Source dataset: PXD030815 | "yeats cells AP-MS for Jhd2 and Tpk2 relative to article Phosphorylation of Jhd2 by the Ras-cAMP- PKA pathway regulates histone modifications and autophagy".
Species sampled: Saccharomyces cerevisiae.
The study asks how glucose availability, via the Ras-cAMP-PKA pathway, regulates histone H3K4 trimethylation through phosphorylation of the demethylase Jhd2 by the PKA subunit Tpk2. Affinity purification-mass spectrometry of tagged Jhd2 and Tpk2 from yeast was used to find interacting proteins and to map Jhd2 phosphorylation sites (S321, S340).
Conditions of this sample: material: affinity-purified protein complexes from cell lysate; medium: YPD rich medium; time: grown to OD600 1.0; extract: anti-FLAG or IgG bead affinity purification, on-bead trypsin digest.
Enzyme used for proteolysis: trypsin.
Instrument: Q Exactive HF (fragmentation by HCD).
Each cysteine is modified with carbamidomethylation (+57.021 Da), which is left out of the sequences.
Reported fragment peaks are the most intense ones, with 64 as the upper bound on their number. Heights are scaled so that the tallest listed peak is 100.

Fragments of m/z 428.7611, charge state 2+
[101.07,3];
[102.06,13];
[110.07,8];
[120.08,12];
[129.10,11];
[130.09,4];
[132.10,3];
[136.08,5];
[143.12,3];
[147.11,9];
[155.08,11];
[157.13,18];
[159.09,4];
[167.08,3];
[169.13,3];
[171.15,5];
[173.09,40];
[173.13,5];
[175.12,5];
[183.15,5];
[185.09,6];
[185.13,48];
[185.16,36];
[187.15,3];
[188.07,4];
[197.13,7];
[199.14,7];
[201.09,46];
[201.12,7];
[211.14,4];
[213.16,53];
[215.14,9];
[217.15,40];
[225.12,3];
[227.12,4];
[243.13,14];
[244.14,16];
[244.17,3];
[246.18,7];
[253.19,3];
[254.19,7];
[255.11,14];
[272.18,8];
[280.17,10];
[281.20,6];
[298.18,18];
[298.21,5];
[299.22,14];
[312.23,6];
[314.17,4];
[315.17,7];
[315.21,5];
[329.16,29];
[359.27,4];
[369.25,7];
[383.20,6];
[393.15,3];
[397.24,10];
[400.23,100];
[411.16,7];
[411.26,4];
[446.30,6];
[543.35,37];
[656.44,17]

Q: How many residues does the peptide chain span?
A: The peptide is 8 residues long.

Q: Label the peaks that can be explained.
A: y1 +K = 147.11; y2 +V = 246.18; y3 +L = 359.27; y4 +S = 446.30; y5 +P = 543.35; y5(2+) = 272.18; y6 +L = 656.44; b2 +AE = 201.09; b3 +L = 314.17; y1-18 = 129.10; y1-17 = 130.09; y4-17(2+) = 215.14; a2 = 173.09; internal LPS-18 = 280.17; internal LPS = 298.18; internal PSLV = 397.24; internal LPSL = 411.26; imm(E) = 102.06

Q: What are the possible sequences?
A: AELPSLVK (confident, 99%)